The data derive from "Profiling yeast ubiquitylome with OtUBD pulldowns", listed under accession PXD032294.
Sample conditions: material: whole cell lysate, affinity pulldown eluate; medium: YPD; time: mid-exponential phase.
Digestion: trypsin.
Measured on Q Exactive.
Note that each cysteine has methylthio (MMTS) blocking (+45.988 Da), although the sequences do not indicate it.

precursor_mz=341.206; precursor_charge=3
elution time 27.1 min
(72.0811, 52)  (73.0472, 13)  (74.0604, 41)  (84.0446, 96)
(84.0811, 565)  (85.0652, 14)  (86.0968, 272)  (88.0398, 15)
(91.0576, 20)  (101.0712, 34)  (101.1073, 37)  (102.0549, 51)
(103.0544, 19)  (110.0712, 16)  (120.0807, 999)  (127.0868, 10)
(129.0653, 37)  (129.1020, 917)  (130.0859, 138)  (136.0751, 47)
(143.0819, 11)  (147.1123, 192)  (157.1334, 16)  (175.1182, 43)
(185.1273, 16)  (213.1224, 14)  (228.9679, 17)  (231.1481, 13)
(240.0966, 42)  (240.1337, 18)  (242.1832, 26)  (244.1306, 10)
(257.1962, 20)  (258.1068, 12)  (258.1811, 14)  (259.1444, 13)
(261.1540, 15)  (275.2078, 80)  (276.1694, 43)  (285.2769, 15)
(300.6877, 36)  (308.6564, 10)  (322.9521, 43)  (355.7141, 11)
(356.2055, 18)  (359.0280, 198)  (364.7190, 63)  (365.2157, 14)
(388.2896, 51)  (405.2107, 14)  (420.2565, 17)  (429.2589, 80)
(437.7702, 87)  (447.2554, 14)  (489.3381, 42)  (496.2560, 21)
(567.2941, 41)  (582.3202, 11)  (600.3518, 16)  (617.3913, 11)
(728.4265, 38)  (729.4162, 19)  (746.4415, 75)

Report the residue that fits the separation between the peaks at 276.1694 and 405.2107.
Gap 129.0413: glutamate (E), residue mass 129.0426.

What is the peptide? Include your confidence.
FKEQTLKK 0.99

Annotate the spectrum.
74.0604 is y(1)++, 84.0446 is imm(E-H2O), 84.0811 is imm(K-NH3), 86.0968 is imm(L/I), 101.0712 is imm(Q), 101.1073 is imm(K), 102.0549 is imm(E), 120.0807 is imm(F), 129.1020 is y(1)-H2O, 130.0859 is y(1)-NH3, 147.1123 is y(1), 240.0966 is int. EQ-H2O, 242.1832 is int. LK, 257.1962 is y(2)-H2O, 258.1068 is int. EQ, 258.1811 is y(2)-NH3, 259.1444 is b(2)-NH3, 275.2078 is y(2), 276.1694 is b(2), 300.6877 is y(5)-NH3++, 308.6564 is b(5)-H2O++, 364.7190 is y(6)-H2O++, 365.2157 is y(6)-NH3++, 388.2896 is y(3), 405.2107 is b(3), 429.2589 is y(7)-NH3++, 437.7702 is y(7)++, 489.3381 is y(4), 617.3913 is y(5), 728.4265 is y(6)-H2O, 729.4162 is y(6)-NH3, 746.4415 is y(6)

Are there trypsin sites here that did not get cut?
2 in total, after K2 and K7.